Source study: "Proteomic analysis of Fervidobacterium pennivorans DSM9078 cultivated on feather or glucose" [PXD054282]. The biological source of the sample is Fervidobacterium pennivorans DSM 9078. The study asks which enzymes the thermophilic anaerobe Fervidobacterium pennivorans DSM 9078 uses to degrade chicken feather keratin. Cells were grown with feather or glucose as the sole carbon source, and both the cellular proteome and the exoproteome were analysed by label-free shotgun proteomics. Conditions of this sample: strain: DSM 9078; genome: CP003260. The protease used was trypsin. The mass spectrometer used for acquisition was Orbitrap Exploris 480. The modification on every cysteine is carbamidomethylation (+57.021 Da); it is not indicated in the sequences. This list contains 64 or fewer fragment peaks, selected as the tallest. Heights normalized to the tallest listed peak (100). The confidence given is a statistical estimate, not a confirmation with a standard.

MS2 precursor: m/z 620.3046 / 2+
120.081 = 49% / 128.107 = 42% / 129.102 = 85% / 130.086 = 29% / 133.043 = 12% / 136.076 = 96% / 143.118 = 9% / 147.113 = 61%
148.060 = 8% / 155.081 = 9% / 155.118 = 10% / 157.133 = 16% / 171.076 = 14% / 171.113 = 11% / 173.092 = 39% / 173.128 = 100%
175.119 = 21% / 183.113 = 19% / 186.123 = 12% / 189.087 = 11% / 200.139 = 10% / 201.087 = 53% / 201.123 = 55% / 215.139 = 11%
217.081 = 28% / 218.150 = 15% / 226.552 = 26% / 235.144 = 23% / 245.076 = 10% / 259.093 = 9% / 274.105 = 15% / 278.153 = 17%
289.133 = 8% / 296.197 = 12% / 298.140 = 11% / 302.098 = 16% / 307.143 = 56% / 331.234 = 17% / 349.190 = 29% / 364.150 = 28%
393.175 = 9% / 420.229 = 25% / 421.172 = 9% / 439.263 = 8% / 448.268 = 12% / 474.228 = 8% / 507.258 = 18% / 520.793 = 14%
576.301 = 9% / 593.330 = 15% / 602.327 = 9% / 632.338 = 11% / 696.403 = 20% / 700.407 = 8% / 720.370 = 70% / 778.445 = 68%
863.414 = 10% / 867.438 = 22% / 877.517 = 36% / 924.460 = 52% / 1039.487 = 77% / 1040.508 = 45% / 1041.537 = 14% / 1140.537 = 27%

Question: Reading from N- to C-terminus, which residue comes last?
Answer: Residue: lysine (K).

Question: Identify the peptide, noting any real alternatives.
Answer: VTDGFTGNVAMK
Estimated confidence: 99%
Close rivals: -

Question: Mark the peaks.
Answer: imm. F (120.081), y1-H2O (129.102), y1-NH3 (130.086), y1 (147.113), a2 (173.128), b2-H2O (183.113), b2 (201.123), TDG internal (274.105), y2 (278.153), b3-H2O (298.140), y3 (349.190), TDGF internal (421.172), y7 (720.370), y8 (867.438), y9 (924.460), y10 (1039.487), y11 (1140.537)

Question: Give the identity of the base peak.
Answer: Assignment for m/z 173.128: a2, i.e. the first 2 residues (VT), charge 1+, minus CO.

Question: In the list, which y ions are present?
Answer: y1, y2, y3, y7, y8, y9, y10 and y11.

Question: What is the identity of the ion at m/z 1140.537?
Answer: That's y11 at m/z 1140.537, in other words the last 11 residues (TDGFTGNVAMK), charge 1+.